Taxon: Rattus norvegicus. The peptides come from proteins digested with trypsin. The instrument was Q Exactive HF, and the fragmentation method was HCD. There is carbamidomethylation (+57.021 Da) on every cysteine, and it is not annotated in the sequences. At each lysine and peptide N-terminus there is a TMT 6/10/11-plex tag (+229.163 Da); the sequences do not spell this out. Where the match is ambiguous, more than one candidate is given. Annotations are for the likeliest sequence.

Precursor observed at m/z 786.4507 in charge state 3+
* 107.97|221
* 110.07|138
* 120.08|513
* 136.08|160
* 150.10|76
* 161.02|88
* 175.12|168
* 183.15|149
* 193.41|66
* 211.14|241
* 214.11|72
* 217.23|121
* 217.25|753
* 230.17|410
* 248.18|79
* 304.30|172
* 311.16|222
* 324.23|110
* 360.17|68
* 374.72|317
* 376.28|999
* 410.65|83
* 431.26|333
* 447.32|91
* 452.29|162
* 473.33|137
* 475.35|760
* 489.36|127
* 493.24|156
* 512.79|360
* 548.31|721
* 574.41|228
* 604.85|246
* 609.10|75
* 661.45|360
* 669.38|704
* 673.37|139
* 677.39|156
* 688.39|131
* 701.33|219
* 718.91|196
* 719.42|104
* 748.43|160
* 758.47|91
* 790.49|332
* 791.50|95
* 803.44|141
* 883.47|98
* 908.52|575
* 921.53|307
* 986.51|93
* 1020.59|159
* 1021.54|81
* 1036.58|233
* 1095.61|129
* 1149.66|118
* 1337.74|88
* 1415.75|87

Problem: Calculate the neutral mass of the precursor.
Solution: 2356.330 Da, which is the difference m/z − 1.00728 multiplied by 3.

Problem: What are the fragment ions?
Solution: 376.28 = y1, 475.35 = y2, 574.41 = y3, 661.45 = y4, 790.49 = y5, 921.53 = y6, 1020.59 = y7, 677.39 = b4, 748.43 = b5, 374.72 = b5++, 431.26 = b6++, 512.79 = b7++, 1095.61 = b8, 548.31 = b8++, 604.85 = b9++, 1337.74 = b10, 669.38 = b10++, 718.91 = b11++, 883.47 = b14-H2O++, 110.07 = immonium H, 136.08 = immonium Y, 230.17 = intact tag

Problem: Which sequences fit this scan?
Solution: NPHVALYALEVMESVVK
Chance of being right: 99%

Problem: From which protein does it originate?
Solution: Hepatocyte growth factor-regulated tyrosine kinase substrate (Hgs, Q9JJ50), residues 57 to 73.

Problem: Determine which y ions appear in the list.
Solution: y1, y2, y3, y4, y5, y6 and y7.

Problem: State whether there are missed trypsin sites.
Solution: No missed sites.